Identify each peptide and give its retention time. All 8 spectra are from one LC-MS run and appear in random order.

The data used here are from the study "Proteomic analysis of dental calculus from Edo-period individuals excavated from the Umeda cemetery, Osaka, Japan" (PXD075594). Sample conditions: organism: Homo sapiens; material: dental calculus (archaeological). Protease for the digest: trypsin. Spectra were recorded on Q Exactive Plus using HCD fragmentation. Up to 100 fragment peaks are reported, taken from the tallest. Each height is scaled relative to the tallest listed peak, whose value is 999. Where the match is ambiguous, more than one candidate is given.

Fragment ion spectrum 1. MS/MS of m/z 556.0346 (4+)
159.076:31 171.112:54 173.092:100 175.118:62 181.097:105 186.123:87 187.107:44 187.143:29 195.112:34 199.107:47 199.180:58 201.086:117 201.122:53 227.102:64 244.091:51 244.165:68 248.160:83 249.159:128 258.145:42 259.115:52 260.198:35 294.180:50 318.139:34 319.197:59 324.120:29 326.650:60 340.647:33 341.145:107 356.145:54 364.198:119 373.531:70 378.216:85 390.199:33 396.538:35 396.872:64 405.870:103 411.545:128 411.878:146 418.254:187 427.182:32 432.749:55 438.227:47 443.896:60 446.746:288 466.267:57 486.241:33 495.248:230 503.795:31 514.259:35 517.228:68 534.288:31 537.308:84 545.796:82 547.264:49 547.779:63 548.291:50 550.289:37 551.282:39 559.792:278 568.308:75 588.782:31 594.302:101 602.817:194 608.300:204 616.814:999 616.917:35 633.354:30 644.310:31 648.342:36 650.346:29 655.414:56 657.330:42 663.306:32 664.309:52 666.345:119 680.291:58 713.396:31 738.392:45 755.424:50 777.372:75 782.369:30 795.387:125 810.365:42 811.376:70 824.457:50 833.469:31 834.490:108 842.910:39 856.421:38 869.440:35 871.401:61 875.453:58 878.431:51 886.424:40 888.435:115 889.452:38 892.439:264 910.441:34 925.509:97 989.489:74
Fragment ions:
y2: 248.160
y3: 319.197
y4: 466.267
y5: 537.308
y6: 666.345
y7: 795.387
y8: 892.439
y9: 989.489
y9++: 495.248
b4: 486.241
b6: 755.424
b6++: 378.216
b7++: 446.746
b9++: 559.792
b9+++: 373.531
b10++: 616.814
b10+++: 411.545
b11+++: 443.896
b14++: 842.910
b15++: 878.431
y7-H2O: 777.372
b6-NH3: 738.392
b7-NH3: 875.453
b9-NH3++: 551.282
b10-NH3++: 608.300
int AT: 173.092
int PP: 195.112
int PE-CO: 199.107
int EA: 201.086
int PE: 227.102
int EN: 244.091
int PEN: 341.145
int PEE: 356.145
int PEEA: 427.182
b10+++ isotope: 411.878
Proposed sequence: SRQNLRHPENPPEEAFATK
Confidence: confident
Eluted at 35.8 min

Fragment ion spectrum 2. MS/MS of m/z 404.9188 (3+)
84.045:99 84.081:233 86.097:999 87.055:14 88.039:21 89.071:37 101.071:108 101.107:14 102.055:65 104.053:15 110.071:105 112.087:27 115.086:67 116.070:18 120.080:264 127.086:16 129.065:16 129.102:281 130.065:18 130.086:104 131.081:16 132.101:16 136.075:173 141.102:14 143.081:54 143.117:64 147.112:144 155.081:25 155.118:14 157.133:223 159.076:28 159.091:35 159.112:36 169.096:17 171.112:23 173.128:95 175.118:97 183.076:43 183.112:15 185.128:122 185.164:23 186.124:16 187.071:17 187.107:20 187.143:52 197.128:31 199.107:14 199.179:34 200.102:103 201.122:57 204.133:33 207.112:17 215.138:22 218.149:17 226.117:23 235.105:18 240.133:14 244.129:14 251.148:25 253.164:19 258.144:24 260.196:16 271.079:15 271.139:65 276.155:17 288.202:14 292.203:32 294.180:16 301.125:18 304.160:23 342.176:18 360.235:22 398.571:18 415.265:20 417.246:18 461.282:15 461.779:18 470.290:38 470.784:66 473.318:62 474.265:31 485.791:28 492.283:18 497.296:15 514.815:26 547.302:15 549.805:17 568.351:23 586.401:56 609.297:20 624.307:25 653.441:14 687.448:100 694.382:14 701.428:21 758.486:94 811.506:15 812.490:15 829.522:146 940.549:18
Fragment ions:
y1: 147.112
y2: 204.133
y3: 360.235
y4: 473.318
y5: 586.401
y6: 687.448
y7: 758.486
y8: 829.522
y8++: 415.265
y10++: 514.815
b2: 185.128
y1-H2O: 129.102
y1-NH3: 130.086
y2-H2O: 186.124
y2-NH3: 187.107
y8-H2O: 811.506
y8-NH3: 812.490
y9-NH3: 940.549
y9-H2O++: 470.290
y9-NH3++: 470.784
a2: 157.133
int AA-CO: 115.086
int AA: 143.081
int TL-CO: 187.143
int TL-H2O: 197.128
int AQ: 200.102
int TL: 215.138
int AAT-H2O: 226.117
int AAT: 244.129
int AAQ: 271.139
int AAQA: 342.176
Imm-Q-NH3: 84.045
Imm-K-NH3: 84.081
Imm-L/I: 86.097
Imm-Q: 101.071
Imm-K: 101.107
Imm-R-NH3: 112.087
Proposed sequence: LAAQAATLLRGK
Confidence: confident
Eluted at 56.4 min

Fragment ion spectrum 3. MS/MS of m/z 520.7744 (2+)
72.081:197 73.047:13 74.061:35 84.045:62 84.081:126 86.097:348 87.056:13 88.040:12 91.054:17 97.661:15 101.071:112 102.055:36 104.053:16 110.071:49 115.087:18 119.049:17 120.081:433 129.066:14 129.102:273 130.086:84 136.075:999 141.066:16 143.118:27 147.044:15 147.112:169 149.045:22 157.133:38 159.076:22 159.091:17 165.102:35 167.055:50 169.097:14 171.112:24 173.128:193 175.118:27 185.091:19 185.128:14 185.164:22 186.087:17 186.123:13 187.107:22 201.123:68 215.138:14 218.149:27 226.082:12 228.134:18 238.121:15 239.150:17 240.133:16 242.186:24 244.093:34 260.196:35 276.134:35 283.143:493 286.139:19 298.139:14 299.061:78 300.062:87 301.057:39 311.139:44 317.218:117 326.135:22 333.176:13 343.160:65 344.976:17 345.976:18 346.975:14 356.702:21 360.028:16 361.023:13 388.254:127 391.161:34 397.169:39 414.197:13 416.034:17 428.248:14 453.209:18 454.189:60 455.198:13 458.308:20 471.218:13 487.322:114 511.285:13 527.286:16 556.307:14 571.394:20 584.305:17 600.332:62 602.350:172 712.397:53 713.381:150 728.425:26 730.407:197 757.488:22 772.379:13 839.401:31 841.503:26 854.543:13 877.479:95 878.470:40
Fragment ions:
y1: 147.112
y2: 260.196
y3: 317.218
y4: 388.254
y5: 487.322
y6: 602.350
y7: 730.407
y8: 877.479
b2: 311.139
y1-H2O: 129.102
y1-NH3: 130.086
y2-H2O: 242.186
y7-H2O: 712.397
y7-NH3: 713.381
y7-H2O++: 356.702
a2: 283.143
int AG: 129.066
int VA-CO: 143.118
int VA: 171.112
int VAG: 228.134
int QD: 244.093
int FQ: 276.134
int DVA: 286.139
int QDV: 343.160
int FQD: 391.161
int QDVA: 414.197
Imm-V: 72.081
Imm-Q-NH3: 84.045
Imm-K-NH3: 84.081
Imm-L/I: 86.097
Imm-D: 88.040
Imm-Q: 101.071
Imm-F: 120.081
Imm-Y: 136.075
Proposed sequence: YFQDVAGLK
Confidence: confident
Eluted at 64.4 min

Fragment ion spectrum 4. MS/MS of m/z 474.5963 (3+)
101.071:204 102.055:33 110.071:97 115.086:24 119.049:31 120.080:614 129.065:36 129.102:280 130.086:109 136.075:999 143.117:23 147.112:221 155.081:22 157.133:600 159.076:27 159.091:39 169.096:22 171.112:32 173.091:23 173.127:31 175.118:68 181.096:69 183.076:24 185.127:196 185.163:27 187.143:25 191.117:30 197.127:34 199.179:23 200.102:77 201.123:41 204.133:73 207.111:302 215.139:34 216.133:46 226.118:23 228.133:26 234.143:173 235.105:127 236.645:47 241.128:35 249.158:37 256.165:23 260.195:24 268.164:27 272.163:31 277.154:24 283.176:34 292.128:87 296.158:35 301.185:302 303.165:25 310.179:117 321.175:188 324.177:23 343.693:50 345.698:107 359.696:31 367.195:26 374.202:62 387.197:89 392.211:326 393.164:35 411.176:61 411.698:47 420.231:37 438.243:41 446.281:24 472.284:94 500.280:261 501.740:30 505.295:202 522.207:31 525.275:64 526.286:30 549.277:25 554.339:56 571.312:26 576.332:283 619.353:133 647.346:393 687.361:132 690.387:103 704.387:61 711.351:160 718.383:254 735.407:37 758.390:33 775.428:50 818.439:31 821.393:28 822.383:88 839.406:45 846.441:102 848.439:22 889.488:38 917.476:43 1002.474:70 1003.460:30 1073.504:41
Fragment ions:
y1: 147.112
y2: 234.143
y3: 321.175
y4: 392.211
y5: 505.295
y6: 576.332
y7: 704.387
y8: 775.428
b3: 387.197
b4: 500.280
b5: 647.346
b5++: 324.177
b6: 718.383
b6++: 359.696
b7: 846.441
b8: 917.476
y1-H2O: 129.102
y1-NH3: 130.086
y2-H2O: 216.133
y3-H2O: 303.165
y4-H2O: 374.202
y7-NH3: 687.361
y7-H2O++: 343.693
b2-NH3: 241.128
a4: 472.284
a5: 619.353
a6: 690.387
a8: 889.488
int AIA: 256.165
Imm-Q: 101.071
Imm-E: 102.055
Imm-F: 120.080
Proposed sequence: TRELFAQAIASSK
Confidence: confident
Likely interfering peptide: ALYAYQWSHPGK (3+, m/z 474.24): b2 185.127, y2 204.133, y3 301.185, y4 438.243, y5 525.275, y6 711.351, y7 839.406, y8 1002.474, y9 1073.504
Eluted at 60.9 min

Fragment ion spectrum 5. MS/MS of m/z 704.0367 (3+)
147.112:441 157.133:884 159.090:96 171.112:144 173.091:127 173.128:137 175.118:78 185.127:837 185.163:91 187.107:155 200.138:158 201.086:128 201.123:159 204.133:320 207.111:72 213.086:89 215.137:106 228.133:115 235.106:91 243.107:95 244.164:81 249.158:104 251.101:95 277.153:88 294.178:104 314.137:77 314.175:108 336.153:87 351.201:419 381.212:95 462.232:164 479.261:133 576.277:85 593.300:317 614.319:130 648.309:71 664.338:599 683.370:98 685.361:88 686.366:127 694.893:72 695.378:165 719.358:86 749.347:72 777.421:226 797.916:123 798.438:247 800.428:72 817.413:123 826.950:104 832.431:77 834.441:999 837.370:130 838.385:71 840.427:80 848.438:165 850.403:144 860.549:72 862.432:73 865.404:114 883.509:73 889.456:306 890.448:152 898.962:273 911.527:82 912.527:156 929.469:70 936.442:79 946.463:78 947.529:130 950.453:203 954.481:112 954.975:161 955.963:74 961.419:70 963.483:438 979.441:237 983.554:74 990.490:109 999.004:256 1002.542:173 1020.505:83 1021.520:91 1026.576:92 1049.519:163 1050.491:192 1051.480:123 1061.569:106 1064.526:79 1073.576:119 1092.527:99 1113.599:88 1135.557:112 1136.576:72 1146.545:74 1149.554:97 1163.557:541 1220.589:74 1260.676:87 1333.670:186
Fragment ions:
y1: 147.112
y2: 204.133
y3: 351.201
y4: 479.261
y5: 593.300
y6: 664.338
y7: 777.421
y8: 834.441
y9: 947.529
y10: 1061.569
y14++: 797.916
y15++: 848.438
y16++: 898.962
y17++: 963.483
y18++: 999.004
b2: 185.127
b8: 950.453
b9: 1049.519
b10: 1163.557
b12: 1333.670
y2-NH3: 187.107
y4-NH3: 462.232
y5-NH3: 576.277
y16-NH3++: 890.448
y17-H2O++: 954.481
y17-NH3++: 954.975
y18-NH3++: 990.490
b7-H2O: 817.413
b10-NH3: 1146.545
a2: 157.133
a9: 1021.520
int IG: 171.112
int AE-CO: 173.091
int NI-CO: 200.138
int AE: 201.086
int NI: 228.133
int NQ: 243.107
Proposed sequence: LAETTYRDVNIGLANQFGK
Confidence: confident
Eluted at 88.8 min

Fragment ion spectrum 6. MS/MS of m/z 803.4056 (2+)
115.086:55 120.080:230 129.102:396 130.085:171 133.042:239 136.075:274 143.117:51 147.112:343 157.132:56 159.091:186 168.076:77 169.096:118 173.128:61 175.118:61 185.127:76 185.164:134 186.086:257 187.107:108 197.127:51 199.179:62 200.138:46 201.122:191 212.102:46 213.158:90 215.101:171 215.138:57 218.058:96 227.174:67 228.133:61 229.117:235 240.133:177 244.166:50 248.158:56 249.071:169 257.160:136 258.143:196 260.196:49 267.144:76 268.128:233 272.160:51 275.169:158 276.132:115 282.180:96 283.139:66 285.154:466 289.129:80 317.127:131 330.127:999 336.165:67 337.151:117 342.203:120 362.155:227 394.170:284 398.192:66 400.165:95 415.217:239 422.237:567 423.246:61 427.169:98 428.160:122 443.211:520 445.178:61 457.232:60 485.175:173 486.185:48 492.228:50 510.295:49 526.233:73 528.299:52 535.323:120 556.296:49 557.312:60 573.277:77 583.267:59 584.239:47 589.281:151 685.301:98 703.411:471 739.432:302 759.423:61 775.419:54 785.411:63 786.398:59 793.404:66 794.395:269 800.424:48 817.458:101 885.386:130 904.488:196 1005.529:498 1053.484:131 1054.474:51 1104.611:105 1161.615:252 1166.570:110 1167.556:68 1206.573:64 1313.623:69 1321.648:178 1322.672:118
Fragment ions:
y1: 147.112
y2: 275.169
y3: 422.237
y4: 535.323
y6: 703.411
y7: 817.458
y8: 904.488
y9: 1005.529
y10: 1104.611
y11: 1161.615
y12: 1321.648
b2: 186.086
b3: 285.154
b4: 445.178
y1-H2O: 129.102
y1-NH3: 130.085
y2-NH3: 258.143
y7-NH3: 800.424
b2-H2O: 168.076
b3-H2O: 267.144
b3-NH3: 268.128
b4-H2O: 427.169
b4-NH3: 428.160
b5-NH3: 485.175
b6-H2O: 583.267
b7-NH3: 685.301
b9-H2O: 885.386
b13-H2O: 1313.623
a3: 257.160
prec-H2O++: 794.395
int AI-CO: 157.132
int PA: 169.096
int VT-CO: 173.128
int AI: 185.127
int VT: 201.122
int NP: 212.102
int C[+57.0215]G: 218.058
int FQ: 276.132
int PAI: 282.180
int NPA: 283.139
int GVC[+57.0215]: 317.127
Imm-F: 120.080
Imm-C(cam): 133.042
Proposed sequence: QGVC[+57.0215]GVTSNPAIFQK
Confidence: confident
Eluted at 71.9 min

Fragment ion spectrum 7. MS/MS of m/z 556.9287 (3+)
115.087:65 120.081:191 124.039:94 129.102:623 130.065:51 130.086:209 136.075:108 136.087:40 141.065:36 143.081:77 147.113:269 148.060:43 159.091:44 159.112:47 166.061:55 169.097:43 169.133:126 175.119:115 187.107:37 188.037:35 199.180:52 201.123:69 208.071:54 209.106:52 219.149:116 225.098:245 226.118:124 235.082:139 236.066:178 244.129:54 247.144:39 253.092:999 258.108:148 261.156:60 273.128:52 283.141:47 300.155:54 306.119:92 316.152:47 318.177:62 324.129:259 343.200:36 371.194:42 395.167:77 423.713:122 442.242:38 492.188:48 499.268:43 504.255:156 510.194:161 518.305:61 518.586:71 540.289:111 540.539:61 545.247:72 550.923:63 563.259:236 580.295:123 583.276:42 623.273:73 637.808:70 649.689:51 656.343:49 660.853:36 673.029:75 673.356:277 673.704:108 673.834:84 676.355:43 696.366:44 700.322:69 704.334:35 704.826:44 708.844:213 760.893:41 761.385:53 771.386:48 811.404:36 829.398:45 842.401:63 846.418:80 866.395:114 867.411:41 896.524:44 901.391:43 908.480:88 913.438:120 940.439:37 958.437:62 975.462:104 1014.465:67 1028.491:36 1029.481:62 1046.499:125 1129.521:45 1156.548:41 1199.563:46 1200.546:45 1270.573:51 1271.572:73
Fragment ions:
y1: 147.113
y2: 261.156
y3: 318.177
y4: 504.255
y7: 846.418
y7++: 423.713
y8: 975.462
y9: 1046.499
y10++: 580.295
y11++: 637.808
y13++: 708.844
y14+++: 518.586
b2: 253.092
b3: 324.129
b4: 395.167
b5: 510.194
b6: 623.273
y1-H2O: 129.102
y1-NH3: 130.086
y2-NH3: 244.129
y7-NH3: 829.398
y8-NH3: 958.437
y9-H2O: 1028.491
y9-NH3: 1029.481
b2-H2O: 235.082
b3-H2O: 306.119
b5-H2O: 492.188
a2: 225.098
prec-H2O+++: 550.923
int AA-CO: 115.087
int AA: 143.081
int AAD: 258.108
int ADL: 300.155
int AADL: 371.194
Imm-W: 159.091
Proposed sequence: DHAADLAEARDWGNK
Confidence: confident
Eluted at 46.9 min

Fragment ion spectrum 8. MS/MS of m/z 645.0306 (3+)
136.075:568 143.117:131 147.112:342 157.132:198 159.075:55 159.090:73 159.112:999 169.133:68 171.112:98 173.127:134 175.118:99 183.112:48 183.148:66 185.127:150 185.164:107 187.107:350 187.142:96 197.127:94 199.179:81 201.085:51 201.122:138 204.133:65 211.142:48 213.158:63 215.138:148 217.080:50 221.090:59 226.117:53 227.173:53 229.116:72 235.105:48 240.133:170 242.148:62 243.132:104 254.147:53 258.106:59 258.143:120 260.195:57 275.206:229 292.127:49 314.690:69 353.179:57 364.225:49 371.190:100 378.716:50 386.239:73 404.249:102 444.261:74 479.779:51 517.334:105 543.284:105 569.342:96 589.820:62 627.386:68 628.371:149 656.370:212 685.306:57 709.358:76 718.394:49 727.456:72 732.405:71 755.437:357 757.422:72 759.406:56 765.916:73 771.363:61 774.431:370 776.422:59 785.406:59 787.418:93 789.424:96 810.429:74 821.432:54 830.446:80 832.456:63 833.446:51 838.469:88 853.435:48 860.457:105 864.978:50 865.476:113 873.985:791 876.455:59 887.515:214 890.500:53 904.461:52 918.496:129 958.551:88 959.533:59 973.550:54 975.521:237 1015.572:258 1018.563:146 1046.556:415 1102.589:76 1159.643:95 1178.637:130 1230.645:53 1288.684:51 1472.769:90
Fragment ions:
y1: 147.112
y2: 275.206
y3: 404.249
y4: 517.334
y6: 774.431
y7: 887.515
y7++: 444.261
y8: 958.551
y8++: 479.779
y9: 1015.572
y10: 1178.637
y10++: 589.820
y14++: 838.469
y15++: 873.985
b2: 187.107
b3: 258.143
b5: 543.284
b6: 656.370
b7: 755.437
b8: 918.496
b9: 975.521
b10: 1046.556
b11: 1159.643
b12: 1288.684
y3-H2O: 386.239
y6-H2O++: 378.716
y15-H2O++: 864.978
y15-NH3++: 865.476
b3-H2O: 240.133
a2: 159.112
a6: 628.371
a8: 890.500
a10: 1018.563
int VA-CO: 143.117
int AL-CO: 157.132
int VA: 171.112
int AL: 185.127
int IV-CO: 185.164
int AE: 201.085
int IV: 213.158
int LE-CO: 215.138
int YG: 221.090
int QI: 242.148
int LE: 243.132
int EQ: 258.106
int YGA: 292.127
int LEQ-H2O: 353.179
int LEQ: 371.190
Imm-Y: 136.075
Proposed sequence: SVAERIVYGALEQIEKK
Confidence: confident
Eluted at 104.6 min